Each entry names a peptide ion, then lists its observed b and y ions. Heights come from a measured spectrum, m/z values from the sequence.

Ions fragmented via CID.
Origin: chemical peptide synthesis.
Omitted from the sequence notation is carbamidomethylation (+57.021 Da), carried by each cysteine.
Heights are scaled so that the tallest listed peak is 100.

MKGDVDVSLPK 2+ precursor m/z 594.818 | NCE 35
244.166 11 y2
260.143 11 b2
272.179 1 y5^2
317.164 1 b3
357.250 2 y3
432.191 6 b4
436.740 1 y8^2
444.282 5 y4
465.251 1 y9^2
473.239 1 b9^2
529.298 28 y10^2
531.260 5 b5
543.350 39 y5
646.286 10 b6
658.377 11 y6
745.355 5 b7
757.445 11 y7
832.387 3 b8
872.472 7 y8
929.494 100 y9
945.471 23 b9
1042.524 1 b10
1057.589 6 y10

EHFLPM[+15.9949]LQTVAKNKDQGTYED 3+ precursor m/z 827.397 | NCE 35
263.087 1 y2
264.134 1 b4^2
267.109 3 b2
386.178 1 b6^2
414.177 5 b3
426.151 2 y3
478.204 1 y8^2
527.198 3 y4
527.261 3 b4
535.225 1 y9^2
557.273 1 b9^2
584.220 3 y5
599.273 2 y10^2
606.808 2 b10^2
624.314 2 b5
642.326 4 b11^2
684.326 6 y12^2
706.374 2 b12^2
734.849 3 y13^2
763.395 8 b13^2
771.349 17 b6
855.421 3 y15^2
884.433 5 b7
884.956 5 b15^2
955.400 2 y8
977.465 100 y17^2
977.496 100 b17^2
1012.492 2 b8
1034.007 23 y18^2
1069.443 6 y9
1107.541 51 y19^2
1109.552 5 b19^2
1113.540 2 b9
1197.538 3 y10
1212.608 3 b10
1268.575 3 y11
1283.645 1 b11
1367.644 1 y12
1411.740 1 b12
1468.691 1 y13
1525.783 1 b13

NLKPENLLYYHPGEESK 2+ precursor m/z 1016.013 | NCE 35
356.229 1 b3
363.187 1 y3
453.282 1 b4
492.230 1 y4
543.303 1 b9^2
549.251 3 y5
555.249 1 y9^2
582.325 5 b5
646.304 30 y6
668.333 1 y11^2
693.364 1 b11^2
696.367 1 b6
725.354 1 y12^2
770.401 1 b13^2
783.363 15 y7
789.875 1 y13^2
809.452 5 b7
834.923 2 b14^2
838.402 9 y14^2
899.444 9 b15^2
902.449 30 y15^2
922.536 9 b8
942.960 7 b16^2
946.427 16 y8
958.991 8 y16^2
1085.599 5 b9
1109.490 20 y9
1222.574 11 y10
1248.662 13 b10
1335.658 5 y11
1385.721 37 b11
1449.701 6 y12
1482.774 1 b12
1539.795 1 b13
1578.743 1 y13
1668.838 2 b14
1675.796 100 y14
1797.881 1 b15
1803.891 2 y15
1884.913 1 b16